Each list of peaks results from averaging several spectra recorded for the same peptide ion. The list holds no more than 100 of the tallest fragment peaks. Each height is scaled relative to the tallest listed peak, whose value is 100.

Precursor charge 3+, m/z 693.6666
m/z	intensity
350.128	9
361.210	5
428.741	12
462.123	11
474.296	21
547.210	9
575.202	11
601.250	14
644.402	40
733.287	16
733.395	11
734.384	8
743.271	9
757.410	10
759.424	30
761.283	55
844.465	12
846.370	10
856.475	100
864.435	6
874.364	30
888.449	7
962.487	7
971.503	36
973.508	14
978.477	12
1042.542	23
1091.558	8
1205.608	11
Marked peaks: 361.21: y3, 474.30: y4, 644.40: y6, 759.42: y7, 856.48: y8, 428.74: y8 2+, 971.50: y9, 1042.54: y10, 1205.61: y11, 575.20: b5, 761.28: b6, 874.36: b7, 743.27: b6-H2O, 547.21: a5, 733.29: a6, 846.37: a7, 350.13: YAD internal, 462.12: C(cam)DGE internal
Leading candidate: IC(cam)DGEWLYADPDGILVSR
Match probability: 99%
Close rivals: -
Modified residues: carbamidomethylation on C2; Matched intensity: 80%; Backbone bonds with an ion: 10 of 17; Residues whose order the peaks leave open: I1-E5, G13-I14, V16-R18

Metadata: The sample comes from Zea mays. Fragmented using CID.